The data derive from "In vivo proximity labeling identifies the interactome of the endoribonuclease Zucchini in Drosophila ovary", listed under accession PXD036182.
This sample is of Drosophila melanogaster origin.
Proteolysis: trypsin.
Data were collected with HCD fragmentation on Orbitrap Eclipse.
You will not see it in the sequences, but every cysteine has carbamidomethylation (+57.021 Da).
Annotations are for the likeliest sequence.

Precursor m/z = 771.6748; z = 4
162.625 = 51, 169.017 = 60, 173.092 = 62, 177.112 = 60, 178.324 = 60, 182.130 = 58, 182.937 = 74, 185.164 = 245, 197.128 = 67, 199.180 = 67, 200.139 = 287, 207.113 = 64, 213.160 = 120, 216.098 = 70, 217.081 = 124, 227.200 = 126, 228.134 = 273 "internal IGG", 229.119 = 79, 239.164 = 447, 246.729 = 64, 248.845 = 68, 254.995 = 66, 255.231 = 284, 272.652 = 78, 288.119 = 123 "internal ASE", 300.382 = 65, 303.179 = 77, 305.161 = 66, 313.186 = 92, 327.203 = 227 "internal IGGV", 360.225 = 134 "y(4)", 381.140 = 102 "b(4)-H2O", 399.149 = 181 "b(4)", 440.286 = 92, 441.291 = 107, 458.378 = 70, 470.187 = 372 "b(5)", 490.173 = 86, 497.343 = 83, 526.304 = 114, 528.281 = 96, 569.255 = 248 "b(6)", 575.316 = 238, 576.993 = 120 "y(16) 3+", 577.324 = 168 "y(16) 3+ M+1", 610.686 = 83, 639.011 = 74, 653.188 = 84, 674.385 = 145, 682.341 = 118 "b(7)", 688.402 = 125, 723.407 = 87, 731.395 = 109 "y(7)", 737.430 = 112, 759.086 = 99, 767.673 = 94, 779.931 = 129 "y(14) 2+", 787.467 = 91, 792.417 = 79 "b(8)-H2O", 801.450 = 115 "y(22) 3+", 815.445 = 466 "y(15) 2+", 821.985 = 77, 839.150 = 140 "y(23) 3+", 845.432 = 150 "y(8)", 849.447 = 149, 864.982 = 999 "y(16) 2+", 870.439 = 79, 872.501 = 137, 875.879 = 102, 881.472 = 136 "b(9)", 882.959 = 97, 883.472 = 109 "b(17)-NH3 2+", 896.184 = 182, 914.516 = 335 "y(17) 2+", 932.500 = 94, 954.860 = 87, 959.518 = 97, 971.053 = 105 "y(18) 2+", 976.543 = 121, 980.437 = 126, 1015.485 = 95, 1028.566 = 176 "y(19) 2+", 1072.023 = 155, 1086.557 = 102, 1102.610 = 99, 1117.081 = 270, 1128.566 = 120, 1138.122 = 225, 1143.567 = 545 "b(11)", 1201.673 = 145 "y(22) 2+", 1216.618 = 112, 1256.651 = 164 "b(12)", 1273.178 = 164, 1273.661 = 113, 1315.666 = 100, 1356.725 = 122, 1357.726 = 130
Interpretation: (-17.03)-QASEAVLKAFDLVVATRKSQINEEIGGVK [99%]
Calculated mass: 3082.6663 Da | Precursor error: +1.2 ppm | Cleavages seen: 14 of 28 | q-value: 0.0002 | Protein's organism: Drosophila melanogaster